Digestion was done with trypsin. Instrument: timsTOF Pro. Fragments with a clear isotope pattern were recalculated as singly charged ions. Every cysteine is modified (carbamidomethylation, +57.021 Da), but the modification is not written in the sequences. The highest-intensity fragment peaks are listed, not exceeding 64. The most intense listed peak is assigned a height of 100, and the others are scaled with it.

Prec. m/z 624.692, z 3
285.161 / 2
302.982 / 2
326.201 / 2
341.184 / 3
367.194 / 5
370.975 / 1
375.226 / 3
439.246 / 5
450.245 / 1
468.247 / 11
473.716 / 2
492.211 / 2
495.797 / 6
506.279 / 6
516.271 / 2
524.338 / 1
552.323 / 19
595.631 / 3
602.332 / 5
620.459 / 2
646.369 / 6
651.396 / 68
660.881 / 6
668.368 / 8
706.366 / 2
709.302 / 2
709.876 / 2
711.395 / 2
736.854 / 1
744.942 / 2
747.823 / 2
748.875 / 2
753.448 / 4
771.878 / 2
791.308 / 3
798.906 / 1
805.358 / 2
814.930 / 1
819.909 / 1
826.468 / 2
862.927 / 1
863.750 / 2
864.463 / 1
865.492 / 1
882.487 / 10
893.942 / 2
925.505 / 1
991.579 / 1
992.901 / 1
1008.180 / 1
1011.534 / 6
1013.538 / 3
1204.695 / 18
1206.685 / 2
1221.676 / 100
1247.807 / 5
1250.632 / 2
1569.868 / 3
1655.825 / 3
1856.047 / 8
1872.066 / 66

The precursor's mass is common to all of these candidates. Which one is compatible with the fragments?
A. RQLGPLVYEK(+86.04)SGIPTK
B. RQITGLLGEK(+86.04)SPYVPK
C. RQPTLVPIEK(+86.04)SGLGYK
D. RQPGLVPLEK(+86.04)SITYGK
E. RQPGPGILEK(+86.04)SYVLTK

Final answer: D, RQPGLVPLEK(+86.04)SITYGK. Matching b and y ions: 2 for A, 1 for B, 2 for C, 16 for D and 1 for E.

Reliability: 90%
Annotated peaks:
367.194	y(3)
468.247	y(4)
668.368	y(6)
882.487	y(7)
1011.534	y(8)
506.279	y(8)^2
1221.676	y(10)
660.881	y(11)^2
439.246	b(4)
552.323	b(5)
651.396	b(6)
326.201	b(6)^2
495.797	b(9)^2
1204.695	b(10)
646.369	b(11)^2
753.448	b(13)^2
602.332	y(10)-H2O^2
1569.868	y(14)-H2O
826.468	b(14)-NH3^2
1872.066	p